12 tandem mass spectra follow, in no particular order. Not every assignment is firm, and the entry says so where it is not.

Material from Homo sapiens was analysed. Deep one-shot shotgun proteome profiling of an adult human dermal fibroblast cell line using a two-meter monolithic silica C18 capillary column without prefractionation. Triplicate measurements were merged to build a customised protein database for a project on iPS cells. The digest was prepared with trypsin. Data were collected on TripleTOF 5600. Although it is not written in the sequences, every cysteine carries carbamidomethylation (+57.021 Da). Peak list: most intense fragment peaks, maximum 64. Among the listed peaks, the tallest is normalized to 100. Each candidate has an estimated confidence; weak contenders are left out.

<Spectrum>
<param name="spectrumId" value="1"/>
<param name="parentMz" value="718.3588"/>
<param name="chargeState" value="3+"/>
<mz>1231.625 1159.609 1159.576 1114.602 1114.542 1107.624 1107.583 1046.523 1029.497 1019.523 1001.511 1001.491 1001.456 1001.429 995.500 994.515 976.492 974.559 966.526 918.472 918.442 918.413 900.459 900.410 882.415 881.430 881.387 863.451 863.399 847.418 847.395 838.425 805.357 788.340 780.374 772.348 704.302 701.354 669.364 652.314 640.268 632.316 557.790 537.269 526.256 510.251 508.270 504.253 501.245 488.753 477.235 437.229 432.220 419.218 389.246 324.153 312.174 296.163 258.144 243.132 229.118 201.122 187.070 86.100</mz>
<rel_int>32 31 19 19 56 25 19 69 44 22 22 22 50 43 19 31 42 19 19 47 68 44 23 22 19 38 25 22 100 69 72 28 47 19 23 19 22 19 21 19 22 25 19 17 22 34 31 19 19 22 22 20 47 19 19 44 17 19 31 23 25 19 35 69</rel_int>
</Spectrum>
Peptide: HWIASGQTLLQASQQDLEK (fairly high)
Chemical formula: C94H149N27O31; Theoretical neutral mass: 2152.0913 Da; Matched intensity: 44%; Taxon: Homo sapiens; Precursor neutral mass: 2152.055 Da; Stretches of unproven order: H1-I3, S5-G6, S13-Q14, Q15-D16, L17-K19
Labelled peaks: 863.40 [b8-H2O], 1046.52 [y9], 847.42 [y7], 918.44 [y8], 432.22 [b8-H2O 2+], 1029.50 [y9-NH3], 976.49 [b9-H2O], 881.43 [b8], 258.14 [y2-H2O], 994.52 [b9], 1159.61 [y10], 508.27 [b4], 229.12 [DL internal], 632.32 [y5], 900.46 [y8-H2O], 780.37 [b7], 243.13 [LE internal], 488.75 [b9-H2O 2+], 437.23 [b3], 995.50 [b18-NH3 2+], 652.31 [b6], 201.12 [DL-CO internal], 389.25 [y3], 419.22 [b3-H2O], 1107.58 [b10]

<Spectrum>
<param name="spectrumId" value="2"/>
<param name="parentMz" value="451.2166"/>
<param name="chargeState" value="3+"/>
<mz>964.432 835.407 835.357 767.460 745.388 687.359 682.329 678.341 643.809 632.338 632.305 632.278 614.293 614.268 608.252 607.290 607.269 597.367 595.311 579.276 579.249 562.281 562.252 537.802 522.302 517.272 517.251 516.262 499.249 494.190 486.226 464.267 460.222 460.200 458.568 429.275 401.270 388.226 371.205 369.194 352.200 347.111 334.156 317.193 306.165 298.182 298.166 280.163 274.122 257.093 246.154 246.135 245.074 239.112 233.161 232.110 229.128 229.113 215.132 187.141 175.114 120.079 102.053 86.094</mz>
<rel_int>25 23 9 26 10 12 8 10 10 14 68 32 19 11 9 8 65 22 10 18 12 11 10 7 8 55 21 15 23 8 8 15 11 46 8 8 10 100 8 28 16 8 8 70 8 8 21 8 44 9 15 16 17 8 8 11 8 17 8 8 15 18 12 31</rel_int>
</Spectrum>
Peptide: LCWFLDEAAAR (high)
Chemical formula: C61H90N16O17S; Theoretical neutral mass: 1350.6391 Da; Matched intensity: 50%; Taxon: Homo sapiens; Precursor neutral mass: 1350.628 Da; Stretches of unproven order: L1-C2, A10-R11
Labelled peaks: 388.23 [y4], 317.19 [y3], 632.31 [y6], 607.27 [b4], 517.27 [y5], 460.20 [b3], 274.12 [b2], 86.09 [L/I immonium], 964.43 [b7], 614.29 [y6-H2O], 579.28 [a4], 120.08 [F immonium], 246.15 [y2], 745.39 [y7], 229.13 [y2-NH3], 334.16 [WF internal], 371.21 [y4-NH3]

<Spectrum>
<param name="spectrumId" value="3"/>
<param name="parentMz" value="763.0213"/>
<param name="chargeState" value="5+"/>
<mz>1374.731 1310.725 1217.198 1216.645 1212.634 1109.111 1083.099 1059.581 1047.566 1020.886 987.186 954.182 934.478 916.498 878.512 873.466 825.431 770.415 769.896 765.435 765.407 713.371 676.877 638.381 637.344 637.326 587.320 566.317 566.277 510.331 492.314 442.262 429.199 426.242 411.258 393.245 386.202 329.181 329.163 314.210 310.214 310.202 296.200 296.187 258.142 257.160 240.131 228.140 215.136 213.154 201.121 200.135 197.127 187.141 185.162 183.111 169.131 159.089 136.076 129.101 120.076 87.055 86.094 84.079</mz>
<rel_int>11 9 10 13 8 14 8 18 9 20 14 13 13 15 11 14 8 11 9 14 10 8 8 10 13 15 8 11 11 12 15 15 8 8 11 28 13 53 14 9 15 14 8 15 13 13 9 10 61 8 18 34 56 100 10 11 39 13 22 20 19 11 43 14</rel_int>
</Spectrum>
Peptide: TLNIPVLTVIEWSQVHFLREIIEAMLKAYQQK (fairly high)
Chemical formula: C177H284N44O47S; Theoretical neutral mass: 3810.0906 Da; Matched intensity: 62%; Taxon: Homo sapiens; Precursor neutral mass: 3810.070 Da; Stretches of unproven order: T1-L2, P5-V6, S13-Q14, H16-M25, A28-K32
Labelled peaks: 187.14 [a2], 215.14 [b2], 197.13 [b2-H2O], 329.18 [b3], 86.09 [L/I immonium], 136.08 [Y immonium], 129.10 [y1-H2O], 1020.89 [y25 3+], 1059.58 [y17 2+], 201.12 [TV internal], 916.50 [y22 3+], 637.33 [y5], 442.26 [b4], 310.21 [IPV internal], 1109.11 [y18 2+], 765.44 [y6], 987.19 [y24 3+], 84.08 [K-NH3 immonium], 873.47 [y21 3+], 386.20 [y3-NH3], 159.09 [W immonium], 257.16 [y2-H2O], 258.14 [y2-NH3], 954.18 [y23 3+], 1216.65 [y20 2+], 510.33 [PVLTV internal], 183.11 [TV-H2O internal], 87.06 [N immonium], 878.51 [y7], 411.26 [PVLT internal], 638.38 [b6]

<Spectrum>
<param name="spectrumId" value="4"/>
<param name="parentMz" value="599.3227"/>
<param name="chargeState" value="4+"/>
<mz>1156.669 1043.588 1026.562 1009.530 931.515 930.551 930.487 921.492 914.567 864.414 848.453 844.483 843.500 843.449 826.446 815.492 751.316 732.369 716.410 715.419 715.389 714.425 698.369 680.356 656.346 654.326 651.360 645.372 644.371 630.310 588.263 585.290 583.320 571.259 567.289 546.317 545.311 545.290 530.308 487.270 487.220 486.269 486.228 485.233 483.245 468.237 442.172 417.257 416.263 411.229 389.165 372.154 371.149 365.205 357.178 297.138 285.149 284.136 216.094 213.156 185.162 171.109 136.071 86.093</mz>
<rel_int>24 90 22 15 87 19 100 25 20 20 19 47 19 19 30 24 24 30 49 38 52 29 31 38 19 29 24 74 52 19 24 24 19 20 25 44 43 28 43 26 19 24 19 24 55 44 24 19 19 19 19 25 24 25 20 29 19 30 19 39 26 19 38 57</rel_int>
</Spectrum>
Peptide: VLGSEPAPVSAETLLSQAVEQLR (fairly high)
Chemical formula: C104H176N28O36; Theoretical neutral mass: 2393.2802 Da; Matched intensity: 32%; Taxon: Homo sapiens; Precursor neutral mass: 2393.262 Da; Stretches of unproven order: V1-L2, G3-T13, S16-Q17, Q21-R23
Labelled peaks: 930.49 [y8], 1043.59 [y9], 86.09 [L/I immonium], 644.37 [y5], 468.24 [b5-H2O], 545.31 [y4], 213.16 [b2], 715.42 [y6], 826.45 [y7-NH3], 185.16 [a2], 1156.67 [y10], 585.29 [PVSAET internal], 1026.56 [y9-NH3], 357.18 [VEQ internal], 389.17 [SAET internal], 416.26 [y3]

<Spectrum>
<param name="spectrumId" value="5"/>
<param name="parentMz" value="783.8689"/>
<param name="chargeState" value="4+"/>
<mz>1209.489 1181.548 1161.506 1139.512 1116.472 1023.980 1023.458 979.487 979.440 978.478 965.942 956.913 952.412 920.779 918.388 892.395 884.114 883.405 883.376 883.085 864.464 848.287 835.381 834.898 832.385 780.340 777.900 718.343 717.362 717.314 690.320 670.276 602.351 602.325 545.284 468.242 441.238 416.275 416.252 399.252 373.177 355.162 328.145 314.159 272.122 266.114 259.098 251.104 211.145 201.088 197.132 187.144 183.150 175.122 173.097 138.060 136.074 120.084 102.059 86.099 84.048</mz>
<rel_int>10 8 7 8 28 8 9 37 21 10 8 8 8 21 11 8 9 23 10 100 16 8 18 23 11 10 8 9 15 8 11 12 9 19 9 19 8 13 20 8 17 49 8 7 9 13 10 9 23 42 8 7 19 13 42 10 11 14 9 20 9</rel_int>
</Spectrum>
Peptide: AEATIPLVPGRDEDFVGRDDFDDADQLR (fairly high)
Chemical formula: C134H206N38O49; Theoretical neutral mass: 3131.4796 Da; Matched intensity: 50%; Taxon: Homo sapiens; Precursor neutral mass: 3131.446 Da; Stretches of unproven order: A1-E2, P6-D12, F15-R18, A24-L27
Labelled peaks: 883.09 [y23 3+], 355.16 [b4-H2O], 201.09 [b2], 211.15 [IP internal], 883.41 [y15-H2O 2+], 834.90 [y14 2+], 979.44 [y8], 920.78 [y24 3+], 86.10 [L/I immonium], 183.15 [IP-CO internal], 602.33 [y5], 468.24 [b5-H2O], 373.18 [b4], 717.36 [y6], 175.12 [y1], 670.28 [PGRDED internal], 832.39 [y7], 1209.49 [y10], 272.12 [b3], 892.40 [y15 2+], 956.91 [y16 2+]

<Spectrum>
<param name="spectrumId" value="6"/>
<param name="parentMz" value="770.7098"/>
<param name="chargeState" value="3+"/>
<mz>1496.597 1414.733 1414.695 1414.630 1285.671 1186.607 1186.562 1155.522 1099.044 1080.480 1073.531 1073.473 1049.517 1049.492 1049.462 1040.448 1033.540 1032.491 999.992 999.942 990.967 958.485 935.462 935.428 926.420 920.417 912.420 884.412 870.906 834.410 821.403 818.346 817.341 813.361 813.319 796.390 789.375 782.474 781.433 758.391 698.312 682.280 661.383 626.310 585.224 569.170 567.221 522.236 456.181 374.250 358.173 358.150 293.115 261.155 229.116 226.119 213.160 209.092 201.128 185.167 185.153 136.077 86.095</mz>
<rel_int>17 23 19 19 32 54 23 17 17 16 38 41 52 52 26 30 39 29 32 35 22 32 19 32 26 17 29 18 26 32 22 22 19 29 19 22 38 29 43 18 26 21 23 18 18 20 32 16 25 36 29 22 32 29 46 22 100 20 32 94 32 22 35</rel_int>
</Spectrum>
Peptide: LVVEEYYEVLDHCSSILNK (high)
Chemical formula: C103H160N24O34S; Theoretical neutral mass: 2309.1249 Da; Matched intensity: 46%; Taxon: Homo sapiens; Precursor neutral mass: 2309.108 Da; Stretches of unproven order: L10-D11, N18-K19
Labelled peaks: 213.16 [b2], 185.17 [a2], 1186.61 [y10], 1049.49 [y17 2+], 229.12 [VE internal], 789.38 [y13 2+], 1073.53 [b18-H2O 2+], 86.10 [L/I immonium], 999.94 [y16 2+], 293.12 [EY internal], 935.43 [y15 2+], 958.49 [y8], 1285.67 [y11], 912.42 [b15 2+], 261.16 [y2], 926.42 [y15-H2O 2+], 870.91 [y14 2+], 661.38 [y6], 136.08 [Y immonium], 821.40 [y7], 990.97 [y16-H2O 2+], 1414.70 [y12], 1099.04 [y18 2+]

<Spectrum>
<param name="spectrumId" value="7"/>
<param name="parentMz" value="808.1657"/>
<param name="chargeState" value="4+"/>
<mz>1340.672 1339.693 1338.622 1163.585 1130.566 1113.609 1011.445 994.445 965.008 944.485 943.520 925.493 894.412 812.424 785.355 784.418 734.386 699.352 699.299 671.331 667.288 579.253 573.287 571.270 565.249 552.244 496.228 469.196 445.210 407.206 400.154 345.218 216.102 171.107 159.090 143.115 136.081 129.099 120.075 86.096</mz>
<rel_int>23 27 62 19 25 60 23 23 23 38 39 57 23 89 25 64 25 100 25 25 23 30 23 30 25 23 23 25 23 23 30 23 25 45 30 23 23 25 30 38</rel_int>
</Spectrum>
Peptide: GRDLEQILSQYITFVKPAFEEFCLPTK (low)
Precursor neutral mass: 3228.634 Da
Labelled peaks: 699.35 [b6], 812.42 [b7], 1338.62 [y11], 925.49 [b8], 86.10 [L/I immonium], 345.22 [y3], 445.21 [PAFE internal]

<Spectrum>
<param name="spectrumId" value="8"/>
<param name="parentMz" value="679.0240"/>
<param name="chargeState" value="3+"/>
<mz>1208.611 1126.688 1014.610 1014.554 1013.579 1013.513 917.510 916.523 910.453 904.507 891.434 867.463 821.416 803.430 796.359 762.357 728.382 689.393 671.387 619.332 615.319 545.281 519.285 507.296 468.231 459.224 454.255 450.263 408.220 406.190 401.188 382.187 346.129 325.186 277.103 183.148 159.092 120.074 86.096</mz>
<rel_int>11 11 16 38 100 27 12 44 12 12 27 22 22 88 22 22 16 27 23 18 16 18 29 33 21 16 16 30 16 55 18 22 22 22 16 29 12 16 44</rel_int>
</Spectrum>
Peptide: FDGIFESLLPINGLLSGDK (fairly high)
Chemical formula: C94H147N21O29; Theoretical neutral mass: 2034.0674 Da; Matched intensity: 43%; Taxon: Homo sapiens; Precursor neutral mass: 2034.050 Da; Stretches of unproven order: F1-S7, G13-L14, L15-K19
Labelled peaks: 1013.58 [y10], 803.43 [y8], 916.52 [y9], 86.10 [L/I immonium], 507.30 [y10 2+], 519.29 [y5], 689.39 [y7], 891.43 [b8-H2O], 671.39 [y7-H2O], 796.36 [b7]

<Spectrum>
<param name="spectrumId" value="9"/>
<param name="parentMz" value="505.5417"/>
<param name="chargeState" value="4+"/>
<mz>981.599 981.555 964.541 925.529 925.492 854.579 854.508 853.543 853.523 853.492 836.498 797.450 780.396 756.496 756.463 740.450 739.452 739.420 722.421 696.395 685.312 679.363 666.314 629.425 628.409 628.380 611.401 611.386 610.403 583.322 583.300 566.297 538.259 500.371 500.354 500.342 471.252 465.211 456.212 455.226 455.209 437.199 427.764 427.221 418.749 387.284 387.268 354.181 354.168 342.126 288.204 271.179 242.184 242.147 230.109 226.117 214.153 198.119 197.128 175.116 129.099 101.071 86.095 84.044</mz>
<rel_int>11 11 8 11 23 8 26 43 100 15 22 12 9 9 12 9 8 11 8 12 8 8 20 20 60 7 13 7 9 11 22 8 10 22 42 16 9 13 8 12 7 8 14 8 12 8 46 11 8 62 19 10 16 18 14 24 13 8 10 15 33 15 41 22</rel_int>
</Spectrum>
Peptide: LKPEDITQIQPQQLVLR (high)
Chemical formula: C90H155N25O27; Theoretical neutral mass: 2018.1524 Da; Matched intensity: 60%; Taxon: Homo sapiens; Precursor neutral mass: 2018.138 Da; Stretches of unproven order: L1-K2, P3-D5
Labelled peaks: 853.52 [y7], 342.13 [PED internal], 628.41 [y5], 387.27 [y3], 500.35 [y4], 86.10 [L/I immonium], 226.12 [QP internal], 925.49 [b8], 836.50 [y7-NH3], 583.30 [b5], 84.04 [E-H2O immonium], 288.20 [y2], 242.15 [QI internal], 242.18 [b2], 175.12 [y1], 101.07 [Q immonium], 214.15 [QI-CO internal], 797.45 [b7], 756.46 [y6], 696.40 [b6], 418.75 [y7-NH3 2+], 981.60 [y8], 271.18 [y2-NH3], 780.40 [b7-NH3], 471.25 [TQIQ internal], 964.54 [y8-NH3], 679.36 [b6-NH3], 739.45 [y6-NH3], 455.21 [PEDI internal], 611.39 [y5-NH3]

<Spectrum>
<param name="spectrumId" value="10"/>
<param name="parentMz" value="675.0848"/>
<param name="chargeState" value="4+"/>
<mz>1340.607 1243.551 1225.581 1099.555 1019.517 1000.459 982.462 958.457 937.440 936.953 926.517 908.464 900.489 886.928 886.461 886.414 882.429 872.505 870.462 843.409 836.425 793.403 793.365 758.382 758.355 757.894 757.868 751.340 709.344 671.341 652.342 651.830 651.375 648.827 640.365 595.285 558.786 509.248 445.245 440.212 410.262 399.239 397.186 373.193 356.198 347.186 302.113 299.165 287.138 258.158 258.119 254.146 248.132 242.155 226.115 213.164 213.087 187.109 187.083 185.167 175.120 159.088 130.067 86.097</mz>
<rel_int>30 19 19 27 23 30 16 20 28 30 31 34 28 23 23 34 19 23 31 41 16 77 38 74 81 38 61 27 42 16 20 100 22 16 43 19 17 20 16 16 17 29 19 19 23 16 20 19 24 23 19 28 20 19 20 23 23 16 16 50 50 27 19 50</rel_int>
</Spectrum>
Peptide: LVEGLQGQTWAPDWVEELREADR (fairly high)
Chemical formula: C119H181N33O39; Theoretical neutral mass: 2696.3194 Da; Matched intensity: 32%; Taxon: Homo sapiens; Precursor neutral mass: 2696.310 Da; Stretches of unproven order: L1-Q6, G7-Q8, W10-A11, E16-D22
Labelled peaks: 651.83 [y10 2+], 757.87 [y12 2+], 86.10 [L/I immonium], 175.12 [y1], 185.17 [a2], 640.37 [b6], 709.34 [y11 2+], 886.41 [y14 2+], 936.95 [y15 2+], 1000.46 [y8-NH3], 399.24 [ELR internal], 1099.56 [y9-NH3], 287.14 [GQT internal], 509.25 [y8 2+], 558.79 [y9 2+]

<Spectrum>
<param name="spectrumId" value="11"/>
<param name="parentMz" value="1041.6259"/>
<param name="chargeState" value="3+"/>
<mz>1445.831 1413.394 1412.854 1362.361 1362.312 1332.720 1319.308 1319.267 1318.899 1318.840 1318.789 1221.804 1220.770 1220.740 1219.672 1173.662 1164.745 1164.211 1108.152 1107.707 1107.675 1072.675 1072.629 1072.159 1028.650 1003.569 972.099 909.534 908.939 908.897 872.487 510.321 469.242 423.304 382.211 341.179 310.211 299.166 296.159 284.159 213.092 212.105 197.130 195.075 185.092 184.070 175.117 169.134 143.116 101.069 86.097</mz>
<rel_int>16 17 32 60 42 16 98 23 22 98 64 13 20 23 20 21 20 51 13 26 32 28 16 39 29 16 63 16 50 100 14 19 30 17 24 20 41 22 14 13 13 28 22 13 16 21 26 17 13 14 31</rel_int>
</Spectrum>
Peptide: GIQTSPVLLASLGVGLVTLLGLAVGSYLVRR (fairly high)
Chemical formula: C143H248N38O39; Theoretical neutral mass: 3121.8591 Da; Matched intensity: 53%; Taxon: Homo sapiens; Precursor neutral mass: 3121.856 Da; Stretches of unproven order: G1-Q3, P6-V7, G13-R30
Labelled peaks: 1318.84 [y26 2+], 1318.79 [b14-H2O], 972.10 [y19 2+], 1164.21 [y23 2+], 1362.31 [y27 2+], 310.21 [PVL internal], 1072.16 [y21 2+], 1107.68 [y22 2+], 1412.85 [y28 2+], 86.10 [L/I immonium], 469.24 [b5-H2O], 1028.65 [y20 2+], 175.12 [y1], 382.21 [b4-H2O], 1220.74 [y24 2+], 197.13 [PV internal], 299.17 [b3], 1173.66 [y11-NH3], 169.13 [PV-CO internal], 1003.57 [y9-NH3], 185.09 [SP internal], 909.53 [b9], 101.07 [Q immonium], 143.12 [a2], 284.16 [SPV internal]

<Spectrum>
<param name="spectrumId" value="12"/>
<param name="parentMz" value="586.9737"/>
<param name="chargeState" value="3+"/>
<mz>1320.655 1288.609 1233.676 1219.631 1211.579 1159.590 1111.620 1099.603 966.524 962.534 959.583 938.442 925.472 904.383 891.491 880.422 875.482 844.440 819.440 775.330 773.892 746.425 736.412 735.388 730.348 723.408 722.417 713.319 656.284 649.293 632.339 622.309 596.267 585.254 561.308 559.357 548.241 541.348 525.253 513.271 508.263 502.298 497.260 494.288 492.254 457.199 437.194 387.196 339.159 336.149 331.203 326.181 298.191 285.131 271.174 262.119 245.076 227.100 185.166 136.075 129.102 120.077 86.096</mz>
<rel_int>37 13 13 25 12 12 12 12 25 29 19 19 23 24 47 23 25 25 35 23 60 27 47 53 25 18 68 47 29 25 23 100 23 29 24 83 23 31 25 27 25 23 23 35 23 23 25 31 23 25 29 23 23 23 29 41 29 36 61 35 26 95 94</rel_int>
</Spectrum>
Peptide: VIPETEQAGVLNWFR (high)
Chemical formula: C81H123N21O23; Theoretical neutral mass: 1757.9101 Da; Matched intensity: 30%; Taxon: Homo sapiens; Precursor neutral mass: 1757.899 Da; Stretches of unproven order: V1-I2, P3-E4, E6-Q7, W13-R15
Labelled peaks: 622.31 [y4], 86.10 [L/I immonium], 185.17 [a2], 773.89 [y13 2+], 735.39 [y5], 891.49 [y7], 1320.66 [y11], 962.53 [y8], 585.25 [PETEQ internal], 508.26 [y3], 1219.63 [y10], 457.20 [PETE internal], 925.47 [b9], 1233.68 [b12-H2O]